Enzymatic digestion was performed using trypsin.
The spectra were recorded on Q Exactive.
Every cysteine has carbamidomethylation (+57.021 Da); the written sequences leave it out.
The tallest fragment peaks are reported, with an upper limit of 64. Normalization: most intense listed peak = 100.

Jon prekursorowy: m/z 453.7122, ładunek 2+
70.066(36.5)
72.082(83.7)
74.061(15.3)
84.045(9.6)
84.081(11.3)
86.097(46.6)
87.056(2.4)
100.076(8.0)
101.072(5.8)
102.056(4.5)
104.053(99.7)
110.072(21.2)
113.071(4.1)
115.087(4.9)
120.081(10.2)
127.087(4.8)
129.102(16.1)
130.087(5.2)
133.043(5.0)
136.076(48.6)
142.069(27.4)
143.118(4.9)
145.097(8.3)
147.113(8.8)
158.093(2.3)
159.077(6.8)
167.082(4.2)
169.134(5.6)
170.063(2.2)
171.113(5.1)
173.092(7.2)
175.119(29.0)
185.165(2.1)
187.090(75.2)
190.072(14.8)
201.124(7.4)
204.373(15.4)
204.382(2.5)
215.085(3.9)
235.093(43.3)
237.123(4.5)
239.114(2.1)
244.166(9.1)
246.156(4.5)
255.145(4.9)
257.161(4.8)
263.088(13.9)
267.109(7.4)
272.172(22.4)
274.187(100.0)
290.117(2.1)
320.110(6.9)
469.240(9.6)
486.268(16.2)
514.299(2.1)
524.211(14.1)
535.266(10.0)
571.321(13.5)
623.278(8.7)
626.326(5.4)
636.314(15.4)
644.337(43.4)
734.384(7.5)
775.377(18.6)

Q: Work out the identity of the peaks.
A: 274.19 y2+, 104.05 imm. M, 72.08 imm. V, 644.34 y6+, 235.09 a2+, 70.07 imm. P, 175.12 y1+, 775.38 y7+, 486.27 y4+, 74.06 imm. T, 263.09 b2+, 469.24 y4-NH3+, 320.11 b3+, 159.08 GT internal, 626.33 y6-H2O+, 257.16 y2-NH3+, 158.09 y1-NH3+, 290.12 MGT internal

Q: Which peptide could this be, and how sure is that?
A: MMGTPDVR
Certainty: 99%

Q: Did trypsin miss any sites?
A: None present.